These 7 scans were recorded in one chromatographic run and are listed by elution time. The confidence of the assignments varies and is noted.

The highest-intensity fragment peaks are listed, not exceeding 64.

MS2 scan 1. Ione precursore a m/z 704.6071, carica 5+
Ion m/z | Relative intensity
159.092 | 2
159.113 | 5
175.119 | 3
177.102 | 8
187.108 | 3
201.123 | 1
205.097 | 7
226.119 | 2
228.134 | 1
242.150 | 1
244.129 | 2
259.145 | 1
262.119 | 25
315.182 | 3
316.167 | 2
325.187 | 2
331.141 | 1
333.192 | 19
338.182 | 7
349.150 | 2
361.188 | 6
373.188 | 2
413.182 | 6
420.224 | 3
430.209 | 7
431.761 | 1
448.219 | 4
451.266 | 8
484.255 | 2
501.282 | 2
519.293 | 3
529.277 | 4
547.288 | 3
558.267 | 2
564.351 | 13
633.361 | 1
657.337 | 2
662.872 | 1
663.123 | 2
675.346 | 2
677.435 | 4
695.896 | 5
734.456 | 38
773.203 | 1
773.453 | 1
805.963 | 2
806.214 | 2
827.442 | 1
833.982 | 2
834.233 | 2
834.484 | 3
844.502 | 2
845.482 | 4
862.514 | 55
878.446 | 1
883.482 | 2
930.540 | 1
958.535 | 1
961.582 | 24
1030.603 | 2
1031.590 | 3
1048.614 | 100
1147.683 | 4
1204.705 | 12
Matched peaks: y5 = 633.361, b2 +SV = 187.108, b9^2 = 451.266, b10 +G = 958.535, a2 = 159.113, a10 = 930.540
Top candidate: SVIMTAKAVGVELNKKLLNLQAGEHLKPEFLK (uncertain)
Likely also present: GFGVSVQGIIIYR, charge 2, m/z 704.90; its peaks: y1 = 175.119, b2 = 205.097, b3 = 262.119, y2 = 338.182, b4 = 361.188, b5 = 448.219, b6 = 547.288, y4 = 564.351, b7 = 675.346, y5 = 677.435, y6 = 734.456, y7 = 862.514, y8 = 961.582, y9 = 1048.614, y10 = 1147.683, y11 = 1204.705

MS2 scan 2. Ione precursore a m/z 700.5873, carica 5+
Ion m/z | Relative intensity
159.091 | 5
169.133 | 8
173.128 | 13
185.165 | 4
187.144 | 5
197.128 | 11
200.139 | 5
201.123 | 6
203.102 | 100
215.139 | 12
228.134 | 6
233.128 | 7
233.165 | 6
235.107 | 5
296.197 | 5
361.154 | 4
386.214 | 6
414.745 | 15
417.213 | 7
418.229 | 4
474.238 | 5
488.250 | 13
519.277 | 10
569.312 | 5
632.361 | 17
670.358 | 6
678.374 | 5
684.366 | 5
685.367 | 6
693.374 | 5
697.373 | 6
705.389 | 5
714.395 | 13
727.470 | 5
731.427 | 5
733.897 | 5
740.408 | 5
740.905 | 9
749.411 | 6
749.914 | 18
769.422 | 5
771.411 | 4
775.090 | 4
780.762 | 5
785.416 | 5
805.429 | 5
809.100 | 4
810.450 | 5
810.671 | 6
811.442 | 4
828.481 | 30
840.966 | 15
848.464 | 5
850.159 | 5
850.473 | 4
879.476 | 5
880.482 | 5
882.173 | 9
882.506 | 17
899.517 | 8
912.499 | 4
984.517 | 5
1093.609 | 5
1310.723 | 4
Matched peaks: y4 = 418.229, y5 +T = 519.277, y6 +L = 632.361, y7 +V = 731.427, y8 +P = 828.481, y8^2 = 414.745, y9 +A = 899.517, b2 +SI = 201.123, b3 +C[Carbamidomethyl] = 361.154, b6 +PKV = 685.367, b9 +DAL = 984.517, b12 +LNV = 1310.723, b15^2 +KWA = 848.464, b21^3 = 780.762, y16-NH3^2 = 850.473, a2 = 173.128, immonium W = 159.091
Top candidate: SIC[Carbamidomethyl]PKVDALLNVKWASKSLTQPYAPVLTAAEK (probable)
Monoisotopic mass: 3497.8956 Da
Residues whose order the peaks leave open: S1-I2, P4-V6, D7-L9, L10-V12, K13-A15, S16-Q21, P22-Y23, A29-K32

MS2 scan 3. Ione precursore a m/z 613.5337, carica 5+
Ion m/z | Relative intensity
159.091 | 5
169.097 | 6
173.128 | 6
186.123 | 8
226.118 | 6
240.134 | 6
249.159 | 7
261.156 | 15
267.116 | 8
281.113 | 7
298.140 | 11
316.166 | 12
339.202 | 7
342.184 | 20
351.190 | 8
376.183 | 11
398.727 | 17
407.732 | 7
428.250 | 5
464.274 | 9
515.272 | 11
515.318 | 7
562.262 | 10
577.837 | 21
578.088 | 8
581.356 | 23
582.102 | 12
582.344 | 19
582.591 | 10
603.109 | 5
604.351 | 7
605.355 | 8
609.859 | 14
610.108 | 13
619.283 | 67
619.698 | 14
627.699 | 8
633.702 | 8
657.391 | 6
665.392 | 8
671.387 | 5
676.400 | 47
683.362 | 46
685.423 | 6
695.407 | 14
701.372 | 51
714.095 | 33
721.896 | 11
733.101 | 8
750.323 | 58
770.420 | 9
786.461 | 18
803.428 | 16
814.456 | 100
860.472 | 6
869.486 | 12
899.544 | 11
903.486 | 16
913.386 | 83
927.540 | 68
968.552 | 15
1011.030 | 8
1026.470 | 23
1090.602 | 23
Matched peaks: y13^2 = 721.896, y14^2 +Y = 803.428, y16^2 +SL = 903.486, y18^2 +SQ = 1011.030, b10-H2O = 869.486
Top candidate: VLAAVGAAAYGVSQSLYTVEGGHRAIIFSR (uncertain)

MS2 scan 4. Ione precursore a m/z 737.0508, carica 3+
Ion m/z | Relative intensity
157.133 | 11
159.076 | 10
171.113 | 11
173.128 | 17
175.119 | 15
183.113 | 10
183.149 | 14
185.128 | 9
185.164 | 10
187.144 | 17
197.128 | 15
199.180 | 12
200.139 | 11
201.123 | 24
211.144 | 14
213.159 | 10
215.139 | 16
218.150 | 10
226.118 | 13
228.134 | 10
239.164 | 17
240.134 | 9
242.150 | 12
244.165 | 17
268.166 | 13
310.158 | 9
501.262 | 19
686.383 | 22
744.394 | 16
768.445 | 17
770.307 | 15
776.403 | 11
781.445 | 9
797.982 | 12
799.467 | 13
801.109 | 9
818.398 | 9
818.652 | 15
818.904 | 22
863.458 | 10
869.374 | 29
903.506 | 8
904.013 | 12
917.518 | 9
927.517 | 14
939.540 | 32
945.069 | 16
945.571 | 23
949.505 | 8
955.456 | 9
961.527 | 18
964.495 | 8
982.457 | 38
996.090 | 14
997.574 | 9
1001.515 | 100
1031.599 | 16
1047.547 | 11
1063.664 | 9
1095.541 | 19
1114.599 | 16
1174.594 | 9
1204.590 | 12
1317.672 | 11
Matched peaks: y1 +R = 175.119, y6 = 776.403, y8 +PQ = 1001.515, y8^2 = 501.262, y9 +L = 1114.599, b7 = 770.307, b8 +V = 869.374, b9 +L = 982.457, b10 +I = 1095.541, internal-GIG = 228.134
Top candidate: HNC[Carbamidomethyl]GIGMVLILPQSSQLWR (probable)
Monoisotopic mass: 2208.1296 Da
Residues whose order the peaks leave open: H1-M7, P12-Q13, S14-W18

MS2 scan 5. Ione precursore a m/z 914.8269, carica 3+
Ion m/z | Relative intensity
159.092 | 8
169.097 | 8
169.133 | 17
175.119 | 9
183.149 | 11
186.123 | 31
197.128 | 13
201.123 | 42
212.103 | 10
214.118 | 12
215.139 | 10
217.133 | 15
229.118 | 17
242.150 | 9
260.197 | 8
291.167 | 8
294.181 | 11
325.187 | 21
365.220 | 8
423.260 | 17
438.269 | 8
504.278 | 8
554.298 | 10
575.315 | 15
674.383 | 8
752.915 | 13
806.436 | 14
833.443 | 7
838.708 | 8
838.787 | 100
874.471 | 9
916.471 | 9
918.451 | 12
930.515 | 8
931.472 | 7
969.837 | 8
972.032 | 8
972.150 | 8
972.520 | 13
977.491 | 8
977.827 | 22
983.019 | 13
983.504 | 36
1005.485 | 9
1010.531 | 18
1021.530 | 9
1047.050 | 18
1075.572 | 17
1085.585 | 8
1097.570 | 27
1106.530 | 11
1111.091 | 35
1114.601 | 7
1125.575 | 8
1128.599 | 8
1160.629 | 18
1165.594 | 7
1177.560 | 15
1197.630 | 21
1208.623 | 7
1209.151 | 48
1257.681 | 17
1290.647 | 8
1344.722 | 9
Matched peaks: y2 +LK = 260.197, y3 +Y = 423.260, y4 +M = 554.298, y8 = 1010.531, y17^2 = 1047.050, y18^2 +G = 1075.572, y19^2 +A = 1111.091, y21^2 +PV = 1209.151, y21^3 = 806.436, y22^2 +P = 1257.681, y22^3 = 838.787, b2 +DL = 229.118, b14^2 = 752.915, b5-H2O = 504.278, b6-H2O = 575.315, a2 = 201.123, internal-PPV = 294.181, internal-PVAG = 325.187, internal-PPVA = 365.220, immonium W = 159.092
Top candidate: DLPPVAGSIIWARQIDNQLTMYLK (probable)
Monoisotopic mass: 2741.4575 Da
Residues whose order the peaks leave open: D1-L2, P4-V5, S8-Q14, I15-D16, N17-T20, L23-K24

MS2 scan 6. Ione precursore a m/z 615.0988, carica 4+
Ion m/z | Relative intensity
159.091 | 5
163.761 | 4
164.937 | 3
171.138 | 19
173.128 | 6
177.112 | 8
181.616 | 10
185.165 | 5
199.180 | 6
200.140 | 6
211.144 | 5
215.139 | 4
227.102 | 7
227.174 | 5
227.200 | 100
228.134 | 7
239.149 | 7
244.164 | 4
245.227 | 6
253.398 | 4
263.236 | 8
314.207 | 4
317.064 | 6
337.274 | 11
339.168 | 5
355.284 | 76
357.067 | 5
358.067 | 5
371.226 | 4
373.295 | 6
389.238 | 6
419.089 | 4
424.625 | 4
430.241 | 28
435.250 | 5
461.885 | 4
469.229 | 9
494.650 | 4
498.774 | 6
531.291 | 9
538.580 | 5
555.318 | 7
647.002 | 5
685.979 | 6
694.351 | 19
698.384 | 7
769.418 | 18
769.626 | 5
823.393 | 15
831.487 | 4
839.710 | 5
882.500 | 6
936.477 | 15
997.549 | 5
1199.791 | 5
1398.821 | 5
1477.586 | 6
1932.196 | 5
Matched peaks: y4 = 430.241, y5 +T = 531.291, y6 +Y = 694.351, y7 +E = 823.393, y8 +L = 936.477, b6 = 698.384, b7 +A = 769.418, b8 +I = 882.500, b9^2 +N = 498.774, b10^2 +L = 555.318, y6-NH3^2 = 339.168, internal-SLL = 314.207
Top candidate: IRTPTEAINLVSLLLEYTPSAR (probable)
Monoisotopic mass: 2456.3639 Da
Residues whose order the peaks leave open: I1-E6, V11-L14, P19-R22

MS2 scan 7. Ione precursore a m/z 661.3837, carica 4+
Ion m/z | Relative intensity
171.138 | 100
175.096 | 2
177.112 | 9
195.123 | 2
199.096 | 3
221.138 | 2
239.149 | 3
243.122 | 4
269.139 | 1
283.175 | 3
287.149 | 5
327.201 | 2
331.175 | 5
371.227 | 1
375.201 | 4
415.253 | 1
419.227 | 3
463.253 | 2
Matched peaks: nothing assigned
Top candidate: ALQSVGQIVGEVLKQLTEDKFIVK (uncertain)

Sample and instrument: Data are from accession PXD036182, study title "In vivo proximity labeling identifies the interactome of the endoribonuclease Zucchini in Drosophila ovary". Species of origin: Drosophila melanogaster. Ovaries lysed in SDS, acetone precipitated, urea denatured, reduced, alkylated, trypsin digested; biotinylated peptides enriched on streptavidin beads and eluted with acetonitrile/TFA; label-free LC-MS/MS on Orbitrap Eclipse. Sample conditions: material: ovary; genotype: transgenic Zucchini-TurboID; treatment: bait: Zucchini-TurboID; extract: streptavidin-enriched biotinylated peptides. The peptides come from proteins digested with trypsin. How were the spectra acquired? On Orbitrap Eclipse, using HCD.